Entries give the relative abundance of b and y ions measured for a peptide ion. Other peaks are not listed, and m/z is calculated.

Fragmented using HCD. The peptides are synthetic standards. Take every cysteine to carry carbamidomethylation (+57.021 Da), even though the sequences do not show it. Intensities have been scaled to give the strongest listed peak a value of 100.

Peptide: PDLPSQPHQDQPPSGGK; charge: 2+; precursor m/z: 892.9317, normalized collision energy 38
mz 147.113 height 15 assignment y1
mz 213.087 height 70 assignment b2
mz 261.156 height 15 assignment y3
mz 326.171 height 23 assignment b3
mz 348.188 height 5 assignment y4
mz 445.241 height 31 assignment y5
mz 542.293 height 100 assignment y6
mz 574.278 height 6 assignment y11²⁺
mz 638.307 height 4 assignment y12²⁺
mz 638.314 height 4 assignment b6
mz 670.352 height 6 assignment y7
mz 730.350 height 6 assignment y14²⁺
mz 785.379 height 13 assignment y8
mz 913.437 height 6 assignment y9
mz 1147.549 height 28 assignment y11

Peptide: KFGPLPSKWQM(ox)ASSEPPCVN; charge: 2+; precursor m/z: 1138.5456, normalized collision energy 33
mz 133.061 height 1 assignment y1
mz 276.171 height 1 assignment b2
mz 333.192 height 1 assignment b3
mz 392.160 height 2 assignment y3
mz 430.245 height 1 assignment b4
mz 489.213 height 12 assignment y4
mz 543.329 height 7 assignment b5
mz 586.265 height 100 assignment y5
mz 640.382 height 1 assignment b6
mz 694.363 height 1 assignment b12²⁺
mz 715.308 height 1 assignment y6
mz 727.414 height 2 assignment b7
mz 737.879 height 1 assignment b13²⁺
mz 781.395 height 1 assignment b14²⁺
mz 845.917 height 2 assignment b15²⁺
mz 855.509 height 3 assignment b8
mz 894.443 height 2 assignment b16²⁺
mz 1022.985 height 1 assignment b18²⁺
mz 1041.588 height 2 assignment b9
mz 1072.519 height 1 assignment b19²⁺
mz 1169.647 height 2 assignment b10
mz 1690.826 height 1 assignment b15

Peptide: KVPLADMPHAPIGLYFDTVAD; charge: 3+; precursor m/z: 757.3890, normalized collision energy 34
mz 134.045 height 38 assignment y1
mz 205.082 height 78 assignment y2
mz 228.171 height 28 assignment b2
mz 304.150 height 6 assignment y3
mz 438.307 height 3 assignment b4
mz 495.265 height 4 assignment b9²⁺
mz 509.345 height 3 assignment b5
mz 530.784 height 12 assignment b10²⁺
mz 624.372 height 9 assignment b6
mz 635.852 height 9 assignment b12²⁺
mz 664.363 height 35 assignment b13²⁺
mz 720.905 height 100 assignment b14²⁺
mz 755.412 height 7 assignment b7
mz 802.437 height 82 assignment b15²⁺
mz 875.971 height 15 assignment b16²⁺
mz 933.485 height 29 assignment b17²⁺
mz 984.008 height 13 assignment b18²⁺
mz 989.524 height 7 assignment b9
mz 1033.543 height 3 assignment b19²⁺
mz 1060.561 height 15 assignment b10

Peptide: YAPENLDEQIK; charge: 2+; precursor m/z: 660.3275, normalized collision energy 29
mz 147.113 height 4 assignment y1
mz 235.108 height 7 assignment b2
mz 260.197 height 2 assignment y2
mz 388.255 height 1 assignment y3
mz 461.203 height 1 assignment b4
mz 494.751 height 1 assignment y8²⁺
mz 517.298 height 6 assignment y4
mz 543.277 height 100 assignment y9²⁺
mz 578.796 height 5 assignment y10²⁺
mz 632.325 height 8 assignment y5
mz 688.330 height 1 assignment b6
mz 745.409 height 5 assignment y6
mz 859.452 height 20 assignment y7
mz 988.495 height 11 assignment y8
mz 1085.547 height 20 assignment y9
mz 1156.584 height 1 assignment y10